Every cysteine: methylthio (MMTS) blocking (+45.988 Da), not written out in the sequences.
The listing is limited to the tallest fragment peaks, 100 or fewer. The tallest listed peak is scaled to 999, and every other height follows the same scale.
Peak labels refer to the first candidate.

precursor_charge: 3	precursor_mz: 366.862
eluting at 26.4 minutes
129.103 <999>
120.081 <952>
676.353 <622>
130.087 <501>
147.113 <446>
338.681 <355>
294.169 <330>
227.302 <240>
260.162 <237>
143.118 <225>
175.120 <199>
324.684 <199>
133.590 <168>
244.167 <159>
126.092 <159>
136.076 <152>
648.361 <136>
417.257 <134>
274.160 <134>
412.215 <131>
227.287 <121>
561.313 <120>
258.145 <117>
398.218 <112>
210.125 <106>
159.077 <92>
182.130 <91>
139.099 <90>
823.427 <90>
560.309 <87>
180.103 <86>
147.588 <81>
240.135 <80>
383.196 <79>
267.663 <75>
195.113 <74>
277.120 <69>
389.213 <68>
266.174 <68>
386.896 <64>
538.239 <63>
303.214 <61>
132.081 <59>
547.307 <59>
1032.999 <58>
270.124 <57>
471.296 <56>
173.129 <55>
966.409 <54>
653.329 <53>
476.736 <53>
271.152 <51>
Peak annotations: 120.081 (imm. F), 129.103 (y1-H2O), 130.087 (y1-NH3), 147.113 (y1), 147.588 (b2^2), 258.145 (y2-H2O), 266.174 (a2), 274.160 (b5^2), 277.120 (EF internal), 294.169 (b2), 338.681 (b6^2), 383.196 (LT(-18.01)GE internal), 412.215 (b7^2), 476.736 (b8^2), 547.307 (b5), 648.361 (a6), 676.353 (b6), 823.427 (b7)
Suggested sequence: RHLT(-18.01)GEFEK (confidence 80%) or RHLTGE(-18.01)FEK (confidence 5%) or anything else (confidence 15%)
Measured neutral mass: 1097.564 Da

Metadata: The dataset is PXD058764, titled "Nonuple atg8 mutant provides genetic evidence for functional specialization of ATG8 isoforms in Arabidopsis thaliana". Sample: Arabidopsis thaliana. The sample: strain: Col-0; material: seedlings, 7-day-old; extract: streptavidin pull-down of biotinylated proteins, on-bead trypsin digest. enzyme=trypsin. MS/MS on Orbitrap Exploris 480, fragmentation by HCD.